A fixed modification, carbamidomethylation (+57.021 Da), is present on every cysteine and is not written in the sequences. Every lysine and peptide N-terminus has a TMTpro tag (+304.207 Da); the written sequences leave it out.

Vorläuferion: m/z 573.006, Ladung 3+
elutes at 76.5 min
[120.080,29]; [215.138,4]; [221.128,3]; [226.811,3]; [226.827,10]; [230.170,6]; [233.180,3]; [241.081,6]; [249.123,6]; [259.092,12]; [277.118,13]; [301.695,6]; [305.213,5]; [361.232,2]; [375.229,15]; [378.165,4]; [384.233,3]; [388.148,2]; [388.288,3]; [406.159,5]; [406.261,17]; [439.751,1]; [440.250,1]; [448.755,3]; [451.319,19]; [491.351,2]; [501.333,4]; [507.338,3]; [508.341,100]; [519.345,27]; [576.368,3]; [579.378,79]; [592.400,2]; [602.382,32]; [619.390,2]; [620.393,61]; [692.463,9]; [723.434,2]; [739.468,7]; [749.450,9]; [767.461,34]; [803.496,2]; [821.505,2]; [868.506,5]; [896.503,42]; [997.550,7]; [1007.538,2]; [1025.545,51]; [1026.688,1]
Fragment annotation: 451.319 y1 | 508.341 y2 | 579.378 y3 | 692.463 y4 | 821.505 y5 | 406.261 b1 | 519.345 b2 | 620.393 b3 | 767.461 b4 | 896.503 b5 | 1025.545 b6 | 803.496 y5-H2O | 501.333 b2-H2O | 602.382 b3-H2O | 749.450 b4-H2O | 1007.538 b6-H2O | 491.351 a2 | 592.400 a3 | 739.468 a4 | 868.506 a5 | 997.550 a6 | 215.138 IT internal | 221.128 TF-CO internal | 241.081 EE-H2O internal | 249.123 TF internal | 259.092 EE internal | 277.118 FE internal | 378.165 TFE internal | 388.148 FEE-H2O internal | 406.159 FEE internal | 120.080 Imm-F | 305.213 whole tag
Top candidate: TITFEEIAGK (firm)
Mods: only the fixed ones; Elemental formula: C66[13C]14H131N13[15N]4O23; Calculated monoisotopic mass: 1715.9955 Da; Backbone bonds with an ion: 9 of 9; Residues the ladder does not order: none

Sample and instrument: The proteins underwent trypsin digestion. Instrument used: Orbitrap Fusion Lumos.